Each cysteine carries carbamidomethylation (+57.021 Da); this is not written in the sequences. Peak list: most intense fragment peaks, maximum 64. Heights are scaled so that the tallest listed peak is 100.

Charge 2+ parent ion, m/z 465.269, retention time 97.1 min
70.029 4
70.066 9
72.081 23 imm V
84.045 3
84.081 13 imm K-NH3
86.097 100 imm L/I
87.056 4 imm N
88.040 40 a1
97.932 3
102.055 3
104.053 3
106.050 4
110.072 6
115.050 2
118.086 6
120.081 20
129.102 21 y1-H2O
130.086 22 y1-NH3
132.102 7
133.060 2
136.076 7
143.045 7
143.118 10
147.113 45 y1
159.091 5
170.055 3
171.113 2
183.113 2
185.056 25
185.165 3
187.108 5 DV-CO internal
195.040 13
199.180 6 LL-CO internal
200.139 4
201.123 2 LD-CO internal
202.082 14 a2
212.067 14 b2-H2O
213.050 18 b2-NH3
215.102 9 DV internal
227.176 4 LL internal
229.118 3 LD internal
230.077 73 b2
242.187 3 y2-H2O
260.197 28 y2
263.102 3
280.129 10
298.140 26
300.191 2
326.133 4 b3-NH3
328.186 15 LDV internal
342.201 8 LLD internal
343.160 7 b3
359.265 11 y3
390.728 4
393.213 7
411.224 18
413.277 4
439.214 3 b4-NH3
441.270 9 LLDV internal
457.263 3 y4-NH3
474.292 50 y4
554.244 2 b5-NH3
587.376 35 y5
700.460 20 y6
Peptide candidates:
1) DNLLDVIK [near certain]
Chemical formula: C41H72N10O14; Calculated mass: 928.5229 Da; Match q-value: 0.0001; Protein match: 6-phosphogluconolactonase (NEMVEDRAFT_v1g160554, A7RMK1); Protein positions: 90-97; Residues whose order the peaks leave open: D1-N2

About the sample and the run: Sample: Nematostella vectensis. Enzymatic digestion was performed using trypsin. Run on Q Exactive, fragmented with HCD.